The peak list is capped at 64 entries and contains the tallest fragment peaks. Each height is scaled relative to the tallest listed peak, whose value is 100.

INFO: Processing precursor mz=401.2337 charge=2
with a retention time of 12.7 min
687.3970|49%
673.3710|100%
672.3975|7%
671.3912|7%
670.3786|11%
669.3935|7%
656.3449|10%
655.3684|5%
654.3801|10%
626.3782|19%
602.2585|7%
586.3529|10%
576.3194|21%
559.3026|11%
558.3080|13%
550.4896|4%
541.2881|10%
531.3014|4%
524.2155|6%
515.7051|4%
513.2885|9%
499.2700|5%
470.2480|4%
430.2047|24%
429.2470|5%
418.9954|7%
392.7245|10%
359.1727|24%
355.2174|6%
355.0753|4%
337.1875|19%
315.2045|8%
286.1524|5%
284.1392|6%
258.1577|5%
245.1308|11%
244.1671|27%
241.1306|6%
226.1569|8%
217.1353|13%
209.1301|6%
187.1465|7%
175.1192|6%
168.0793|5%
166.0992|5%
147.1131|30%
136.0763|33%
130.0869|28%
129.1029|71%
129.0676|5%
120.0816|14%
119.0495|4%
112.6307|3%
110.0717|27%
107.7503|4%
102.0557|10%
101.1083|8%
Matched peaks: 147.1131 = y1 +K | 244.1671 = y2 +P | 315.2045 = y3 +A | 429.2470 = y4 +N | 576.3194 = y5 +F | 673.3710 = y6 +P | 337.1875 = y6^2+ | 226.1569 = b2 +KP | 558.3080 = b5 +FNA | 655.3684 = b6 +P | 129.1029 = y1-H2O | 130.0869 = y1-NH3 | 656.3449 = y6-NH3 | 209.1301 = b2-NH3 | 355.2174 = b3-H2O | 470.2480 = b4-NH3 | 541.2881 = b5-NH3 | 101.1083 = a1 | 392.7245 = prec-NH3^2+ | 217.1353 = int(PF-CO) | 245.1308 = int(PF) | 359.1727 = int(PFN) | 120.0816 = immonium F
Best hit: KPFNAPK, probability 90%
Chemical formula: C38H60N10O9
Precursor error: -2.0 ppm
Explained intensity: 57%
Bond coverage: 6 of 6
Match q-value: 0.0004
Protein's organism: Saccharomyces cerevisiae
Precursor neutral mass: 800.453 Da
Peptide ends: one end was not made by the enzyme

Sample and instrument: Sampled organism(s): Saccharomyces cerevisiae. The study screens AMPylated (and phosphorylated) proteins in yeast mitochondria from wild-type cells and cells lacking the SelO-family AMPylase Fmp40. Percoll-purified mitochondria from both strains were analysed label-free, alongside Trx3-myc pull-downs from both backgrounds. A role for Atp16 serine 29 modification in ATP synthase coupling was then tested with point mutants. Digestion of the proteins employed trypsin. The peptide ions were fragmented by HCD.